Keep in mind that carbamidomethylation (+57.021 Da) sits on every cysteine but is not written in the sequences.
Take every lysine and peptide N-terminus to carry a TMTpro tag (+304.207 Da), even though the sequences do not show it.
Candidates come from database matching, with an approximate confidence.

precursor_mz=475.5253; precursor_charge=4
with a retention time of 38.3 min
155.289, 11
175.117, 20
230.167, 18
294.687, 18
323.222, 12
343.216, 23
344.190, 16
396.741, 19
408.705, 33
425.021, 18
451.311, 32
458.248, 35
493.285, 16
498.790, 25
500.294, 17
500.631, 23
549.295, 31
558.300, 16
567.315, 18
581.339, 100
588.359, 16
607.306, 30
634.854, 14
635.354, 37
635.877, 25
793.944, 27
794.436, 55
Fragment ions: y1 at 451.311, y2^2 at 294.687, y3^2 at 343.216, b2 at 493.285, b4^2 at 344.190, b5^2 at 408.705, b6^2 at 458.248, b8^2 at 558.300, b8-H2O^2 at 549.295
Potential peptides:
1. TSHGEVISVPHK	99%
PTMs: only the fixed ones
Chemical formula: C72[13C]14H141N19[15N]4O24
Precursor mass error: -7.9 ppm
Explained intensity: 31%
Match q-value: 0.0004
Protein's organism: Homo sapiens
Neutral mass: 1898.072 Da
Order not fixed by the main ion series: T1-S2, H3-G4, I7-S8

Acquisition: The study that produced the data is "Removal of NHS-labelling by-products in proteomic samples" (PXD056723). Organisms in this study: Homo sapiens and Bos taurus. Sample details: strain: Expi293; material: cell line tryptic peptides; treatment: Tris quench. The proteins had been digested by trypsin. The mass spectrometer used was Orbitrap Ascend, with HCD as the fragmentation method.